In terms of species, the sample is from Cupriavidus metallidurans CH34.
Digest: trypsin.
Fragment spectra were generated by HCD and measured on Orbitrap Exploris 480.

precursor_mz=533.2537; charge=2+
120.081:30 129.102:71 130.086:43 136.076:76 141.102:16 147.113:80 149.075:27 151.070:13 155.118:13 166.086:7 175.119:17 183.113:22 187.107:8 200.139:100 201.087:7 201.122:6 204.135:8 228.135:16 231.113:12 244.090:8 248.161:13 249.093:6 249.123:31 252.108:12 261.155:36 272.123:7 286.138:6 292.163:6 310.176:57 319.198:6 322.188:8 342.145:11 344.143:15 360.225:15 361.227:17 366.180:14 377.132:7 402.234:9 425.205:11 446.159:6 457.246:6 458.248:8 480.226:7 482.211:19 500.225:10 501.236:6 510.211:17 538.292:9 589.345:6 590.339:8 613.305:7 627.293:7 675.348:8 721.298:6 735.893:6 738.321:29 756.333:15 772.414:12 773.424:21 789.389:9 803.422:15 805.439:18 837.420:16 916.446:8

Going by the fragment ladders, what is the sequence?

Charge 2+ and m/z 533.2537 put the neutral mass of the precursor at 1064.493 Da.

Beginning at water plus a proton (19.018), read the y ions from the C-terminus:
y1 147.113: +128.095 = K
y2 310.176: +163.063 = Y
y3 425.205: +115.029 = D
y4 538.292: +113.087 = L/I
y5 675.348: +137.056 = H
y6 789.389: +114.041 = N
MH+ minus the last y ion: 276.11 = perhaps E + F (order unknown)

So far the sequence reads <276.11>NHLDYK, with masses in place of the unread parts. Each L may be isoleucine.

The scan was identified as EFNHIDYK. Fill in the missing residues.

- EF: calculated 276.111, observed 276.11
The peptide's calculated mass is 1064.493 Da.

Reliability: very high, 99%
Fragment annotation: Imm-F 120.081 | y1-H2O 129.102 | y1-NH3 130.086 | Imm-Y 136.076 | y1 147.113 | a2 249.123 | y2 310.176 | internal HID 366.180 | y3 425.205 | b4-H2O 510.211 | y4 538.292 | y5 675.348 | b6-H2O 738.321 | b6 756.333 | y6 789.389